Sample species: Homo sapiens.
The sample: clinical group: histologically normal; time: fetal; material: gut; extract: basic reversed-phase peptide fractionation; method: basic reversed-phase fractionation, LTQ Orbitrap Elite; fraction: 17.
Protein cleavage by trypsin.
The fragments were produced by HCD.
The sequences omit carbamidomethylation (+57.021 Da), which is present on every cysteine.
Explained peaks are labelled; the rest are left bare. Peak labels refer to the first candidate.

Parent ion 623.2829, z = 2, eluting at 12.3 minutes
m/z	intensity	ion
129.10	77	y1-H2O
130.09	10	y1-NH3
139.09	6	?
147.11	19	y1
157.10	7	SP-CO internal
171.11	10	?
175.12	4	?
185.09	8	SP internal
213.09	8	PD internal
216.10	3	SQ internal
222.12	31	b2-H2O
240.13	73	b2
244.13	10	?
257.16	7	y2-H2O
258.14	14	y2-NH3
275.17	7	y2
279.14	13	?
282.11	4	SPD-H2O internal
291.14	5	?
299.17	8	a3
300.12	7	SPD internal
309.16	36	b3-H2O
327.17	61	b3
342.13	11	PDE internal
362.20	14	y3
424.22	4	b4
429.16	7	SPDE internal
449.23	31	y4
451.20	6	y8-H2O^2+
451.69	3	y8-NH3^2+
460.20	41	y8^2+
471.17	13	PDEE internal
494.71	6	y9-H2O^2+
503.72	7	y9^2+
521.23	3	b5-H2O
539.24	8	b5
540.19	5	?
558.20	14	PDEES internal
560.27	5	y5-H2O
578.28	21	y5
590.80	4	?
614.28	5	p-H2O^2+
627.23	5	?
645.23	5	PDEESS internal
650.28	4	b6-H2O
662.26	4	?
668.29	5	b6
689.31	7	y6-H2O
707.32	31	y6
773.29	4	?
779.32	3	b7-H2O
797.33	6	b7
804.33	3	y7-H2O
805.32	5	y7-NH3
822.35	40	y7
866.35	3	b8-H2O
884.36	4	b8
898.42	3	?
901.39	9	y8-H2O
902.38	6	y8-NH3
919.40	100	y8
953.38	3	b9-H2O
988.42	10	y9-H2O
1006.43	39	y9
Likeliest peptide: [-17.0265]-QKSPDEESSQK (very strong, 99%)
Formula: C50H80N14O23; Intensity explained: 92%; Bond coverage: 9 of 10; Species: Homo sapiens; Precursor neutral mass: 1244.551 Da; Stretches of unproven order: Q1-K2